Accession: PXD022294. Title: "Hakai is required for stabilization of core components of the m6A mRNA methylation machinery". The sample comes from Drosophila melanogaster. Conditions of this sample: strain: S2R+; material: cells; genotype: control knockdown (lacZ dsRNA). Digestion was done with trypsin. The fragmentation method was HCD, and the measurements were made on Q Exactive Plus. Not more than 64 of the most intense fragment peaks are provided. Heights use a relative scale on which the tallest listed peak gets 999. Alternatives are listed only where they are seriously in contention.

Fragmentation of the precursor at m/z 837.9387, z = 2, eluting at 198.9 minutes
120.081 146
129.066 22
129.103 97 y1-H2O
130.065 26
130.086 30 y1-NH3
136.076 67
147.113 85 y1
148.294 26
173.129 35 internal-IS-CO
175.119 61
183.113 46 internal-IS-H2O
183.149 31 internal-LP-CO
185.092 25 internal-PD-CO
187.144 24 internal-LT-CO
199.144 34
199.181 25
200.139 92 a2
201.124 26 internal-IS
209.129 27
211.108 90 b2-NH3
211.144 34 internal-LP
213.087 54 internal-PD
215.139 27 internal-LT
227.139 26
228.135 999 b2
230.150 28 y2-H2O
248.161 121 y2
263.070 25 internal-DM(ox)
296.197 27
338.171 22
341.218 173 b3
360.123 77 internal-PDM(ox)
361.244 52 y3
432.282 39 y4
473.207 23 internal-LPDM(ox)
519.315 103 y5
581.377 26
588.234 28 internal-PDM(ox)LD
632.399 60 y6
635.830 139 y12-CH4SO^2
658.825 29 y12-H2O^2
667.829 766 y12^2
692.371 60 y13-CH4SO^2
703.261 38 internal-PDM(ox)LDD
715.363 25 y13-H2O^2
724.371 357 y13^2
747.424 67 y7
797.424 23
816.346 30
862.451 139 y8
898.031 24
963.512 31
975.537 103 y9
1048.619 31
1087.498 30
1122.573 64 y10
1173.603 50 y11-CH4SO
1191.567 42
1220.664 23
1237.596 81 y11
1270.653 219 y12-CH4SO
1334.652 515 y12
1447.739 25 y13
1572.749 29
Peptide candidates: {"LNLPDM(ox)LDDISALTK": "90%"}
Mods: oxidation on M6; Monoisotopic mass: 1673.8546 Da; Mass error: +4.9 ppm; Bond coverage: 13 of 14; From protein: Rough deal protein (rod, O96695); Protein positions: 821-835; Organism: Drosophila melanogaster; Measured neutral mass: 1673.863 Da; Order taken from the database: L1-N2